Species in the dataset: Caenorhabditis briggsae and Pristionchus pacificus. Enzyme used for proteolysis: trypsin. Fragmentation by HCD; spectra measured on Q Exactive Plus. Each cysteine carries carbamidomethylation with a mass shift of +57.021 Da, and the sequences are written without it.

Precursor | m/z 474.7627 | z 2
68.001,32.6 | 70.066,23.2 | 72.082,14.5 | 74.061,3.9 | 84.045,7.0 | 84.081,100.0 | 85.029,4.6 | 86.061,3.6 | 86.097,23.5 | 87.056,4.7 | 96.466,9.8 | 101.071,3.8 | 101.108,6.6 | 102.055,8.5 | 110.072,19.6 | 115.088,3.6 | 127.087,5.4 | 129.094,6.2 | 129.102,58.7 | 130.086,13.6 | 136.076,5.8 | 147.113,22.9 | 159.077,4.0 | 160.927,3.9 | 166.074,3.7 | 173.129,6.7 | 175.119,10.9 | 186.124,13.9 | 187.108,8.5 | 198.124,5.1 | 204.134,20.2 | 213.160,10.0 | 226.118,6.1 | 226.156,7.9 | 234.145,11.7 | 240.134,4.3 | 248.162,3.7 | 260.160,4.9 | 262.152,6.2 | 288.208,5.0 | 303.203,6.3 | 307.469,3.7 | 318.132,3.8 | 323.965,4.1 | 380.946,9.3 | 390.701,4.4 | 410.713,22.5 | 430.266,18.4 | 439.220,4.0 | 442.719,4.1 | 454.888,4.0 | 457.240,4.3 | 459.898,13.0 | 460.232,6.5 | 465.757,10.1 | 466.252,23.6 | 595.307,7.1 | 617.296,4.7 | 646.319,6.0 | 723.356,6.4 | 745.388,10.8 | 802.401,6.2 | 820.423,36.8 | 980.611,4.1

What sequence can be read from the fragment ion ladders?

The precursor is at m/z 474.7627, its charge is 2+, and its neutral mass is 947.511 Da.

Series: y; read from: C-terminus; start: water plus a proton (19.018):
y1 147.113: +128.095 = K
y2 204.134: +57.021 = G
y3 303.203: +99.069 = V
y5 595.307: +292.104 = a gap that could be E + Y
y7 820.423: +225.116 = a gap that could be P + Q
From the last y ion to the whole peptide (MH+): 128.10 = K

b series, reading in from the N-terminus, initial value a proton (1.007):
b2 226.156: +225.149 = a gap that could be K + P
b? 646.319: +420.163 = residues left unassigned
b? 745.388: +99.069 = V
b? 802.401: +57.013 = G
Gap from the last b ion to MH+ - H2O: 128.11 = K

From b 226.156, y 820.423 and the neutral mass: 97.05 = P
From b 226.156, y 595.307 and the neutral mass: 128.06 = Q

So far the sequence reads KPQ[292.104 Da]VGK, with masses in place of the unread parts.

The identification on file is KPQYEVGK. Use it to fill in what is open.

The gap of 292.104 is YE, calculated 292.106.
Total: 947.508 Da calculated, 947.511 Da from the precursor.

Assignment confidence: secure
Peak annotations: {"y1": 147.113, "y2": 204.134, "y3": 303.203, "y5": 595.307, "y7": 820.423, "y7^2": 410.713, "b2": 226.156, "b5": 646.319, "b6": 745.388, "b7": 802.401, "y1-18": 129.102, "y1-17": 130.086, "y2-18": 186.124, "y2-17": 187.108, "a1": 101.108, "precursor-18^2": 465.757, "precursor-17^2": 466.252, "internal PQYEV": 617.296, "immonium P": 70.066, "immonium V": 72.082, "immonium E-18": 84.045, "immonium K-17": 84.081, "immonium Q": 101.071, "immonium E": 102.055, "immonium Y": 136.076}